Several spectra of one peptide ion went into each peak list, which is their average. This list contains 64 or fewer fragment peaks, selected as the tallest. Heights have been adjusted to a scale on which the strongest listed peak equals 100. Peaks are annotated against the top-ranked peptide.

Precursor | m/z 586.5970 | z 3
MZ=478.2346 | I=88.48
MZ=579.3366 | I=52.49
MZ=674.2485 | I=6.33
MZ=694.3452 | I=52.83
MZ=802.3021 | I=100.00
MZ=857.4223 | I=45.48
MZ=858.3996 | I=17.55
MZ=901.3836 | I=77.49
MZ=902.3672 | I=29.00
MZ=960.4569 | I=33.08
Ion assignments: 802.30: b(7), 901.38: b(8), 694.35: y(6), 579.34: y(5), 857.42: y(7)
Best match: FSDHGEEVYDTPPHK (prob. 90%)
Chemical formula: C78H108N20O27
Bond coverage: 4 of 14
Organism: Escherichia coli
Order not fixed by the main ion series: F1-E7, T11-K15

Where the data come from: Sample source (organism): Escherichia coli. Fragmentation: HCD.